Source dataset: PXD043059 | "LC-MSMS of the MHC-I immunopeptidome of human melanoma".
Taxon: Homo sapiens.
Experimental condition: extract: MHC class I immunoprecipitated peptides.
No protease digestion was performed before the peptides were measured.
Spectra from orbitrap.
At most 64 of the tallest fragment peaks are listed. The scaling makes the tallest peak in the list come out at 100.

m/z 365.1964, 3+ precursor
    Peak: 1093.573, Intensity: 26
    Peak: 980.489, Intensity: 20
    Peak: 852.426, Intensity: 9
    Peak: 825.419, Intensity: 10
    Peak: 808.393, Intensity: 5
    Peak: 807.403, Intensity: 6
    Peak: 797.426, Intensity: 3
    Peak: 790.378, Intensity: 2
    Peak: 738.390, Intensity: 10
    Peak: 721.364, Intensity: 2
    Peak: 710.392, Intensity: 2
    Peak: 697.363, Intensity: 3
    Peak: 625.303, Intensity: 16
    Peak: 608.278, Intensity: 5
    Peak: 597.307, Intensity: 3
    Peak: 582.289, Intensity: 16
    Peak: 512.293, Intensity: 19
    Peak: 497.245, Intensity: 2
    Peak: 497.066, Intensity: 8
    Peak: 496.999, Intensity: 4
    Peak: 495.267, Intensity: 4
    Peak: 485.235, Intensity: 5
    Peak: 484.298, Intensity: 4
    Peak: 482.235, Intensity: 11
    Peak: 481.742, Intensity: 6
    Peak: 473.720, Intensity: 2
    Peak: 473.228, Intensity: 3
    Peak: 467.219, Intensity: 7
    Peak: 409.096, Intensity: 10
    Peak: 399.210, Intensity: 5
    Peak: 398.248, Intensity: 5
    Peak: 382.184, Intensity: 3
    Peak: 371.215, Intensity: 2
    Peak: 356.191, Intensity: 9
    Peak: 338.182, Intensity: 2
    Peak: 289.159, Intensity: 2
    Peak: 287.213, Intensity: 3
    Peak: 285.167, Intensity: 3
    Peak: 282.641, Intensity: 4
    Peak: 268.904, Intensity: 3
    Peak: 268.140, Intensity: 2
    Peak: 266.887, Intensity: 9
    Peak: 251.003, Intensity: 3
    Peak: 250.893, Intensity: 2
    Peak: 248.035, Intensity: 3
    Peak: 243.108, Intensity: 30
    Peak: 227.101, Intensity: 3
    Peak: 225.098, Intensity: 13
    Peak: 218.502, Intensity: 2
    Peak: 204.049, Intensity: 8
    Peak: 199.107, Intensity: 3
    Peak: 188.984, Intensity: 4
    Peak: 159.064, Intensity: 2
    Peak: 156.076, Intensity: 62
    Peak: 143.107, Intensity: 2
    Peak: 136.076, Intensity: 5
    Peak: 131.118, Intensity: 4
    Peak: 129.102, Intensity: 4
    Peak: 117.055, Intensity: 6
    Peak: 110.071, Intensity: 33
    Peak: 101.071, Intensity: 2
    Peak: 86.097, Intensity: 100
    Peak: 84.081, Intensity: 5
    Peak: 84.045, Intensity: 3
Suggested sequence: IQRNPEISH
Probability correct: 85%
Runners-up: QRNPEISHL 15%
Different peptides fit this precursor.
Molecular formula: C46H76N16O15; Monoisotopic mass: 1092.5676 Da; Precursor mass error: -0.2 ppm; Intensity explained: 74%; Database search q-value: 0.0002; Observed mass: 1092.567 Da
Explained peaks (first sequence): y1 = 156.076, y2 = 243.108, y3 = 356.191, y4 = 485.235, y5 = 582.289, y7 = 852.426, y8 = 980.489, b3 = 398.248, b4 = 512.293, b6 = 738.390, y2-H2O = 225.098, y3-H2O = 338.182, y4-H2O = 467.219, y5-H2O++ = 282.641, y8-H2O++ = 481.742, y8-NH3++ = 482.235, b4-NH3 = 495.267, b6-NH3 = 721.364, a4 = 484.298, a6 = 710.392, precursor = 1093.573, internal PE-CO = 199.107, internal PE = 227.101, internal QR = 285.167, internal QRN = 399.210, internal RNPE = 497.245, imm. E-H2O = 84.045, imm. L/I = 86.097, imm. Q = 101.071, imm. H = 110.071